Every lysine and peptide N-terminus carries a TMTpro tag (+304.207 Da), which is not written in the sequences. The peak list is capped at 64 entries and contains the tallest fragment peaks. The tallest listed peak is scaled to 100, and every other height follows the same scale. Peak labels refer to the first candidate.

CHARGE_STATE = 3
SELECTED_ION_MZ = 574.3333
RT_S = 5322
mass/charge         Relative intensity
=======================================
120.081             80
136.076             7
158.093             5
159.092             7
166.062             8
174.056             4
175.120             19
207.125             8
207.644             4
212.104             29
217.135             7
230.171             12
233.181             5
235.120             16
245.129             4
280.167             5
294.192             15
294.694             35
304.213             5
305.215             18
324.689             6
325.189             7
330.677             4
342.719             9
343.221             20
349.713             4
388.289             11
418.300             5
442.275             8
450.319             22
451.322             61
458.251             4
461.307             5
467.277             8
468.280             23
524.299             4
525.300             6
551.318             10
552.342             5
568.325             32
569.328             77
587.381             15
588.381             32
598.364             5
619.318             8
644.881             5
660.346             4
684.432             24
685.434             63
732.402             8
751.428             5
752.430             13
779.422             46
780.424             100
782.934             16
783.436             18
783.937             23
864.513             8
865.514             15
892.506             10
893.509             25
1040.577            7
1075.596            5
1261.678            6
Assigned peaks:
m/z 158.09: y1-NH3
m/z 159.09: W immonium
m/z 175.12: y1
m/z 305.22: tag ion
m/z 325.19: y9^3
m/z 461.31: b1
m/z 568.33: parent-H2O^3
m/z 619.32: y6
m/z 732.40: y7
Candidates, best first:
1. RWTQLLANSATR, probability 0.90
Mods: only the fixed ones; Elemental formula: C69[13C]7H126N22[15N]2O21; Calculated monoisotopic mass: 1719.9705 Da; Explained intensity: 10%; Cleavages seen: 5 of 11; From protein: Spectrin alpha chain, non-erythrocytic 1 (Sptan1, P16546); Taxon: Mus musculus; Stretches of unproven order: W2-T3, Q4-L5, A7-T11

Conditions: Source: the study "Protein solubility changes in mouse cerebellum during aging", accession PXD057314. Species sampled: Mus musculus. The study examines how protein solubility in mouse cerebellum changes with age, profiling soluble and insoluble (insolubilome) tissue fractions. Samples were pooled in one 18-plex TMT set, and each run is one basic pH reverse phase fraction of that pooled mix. Conditions of this sample: run type: fraction series; material: cerebellum; fraction: 30. The enzyme used for digestion was trypsin. Measured on Orbitrap Exploris 480 (HCD).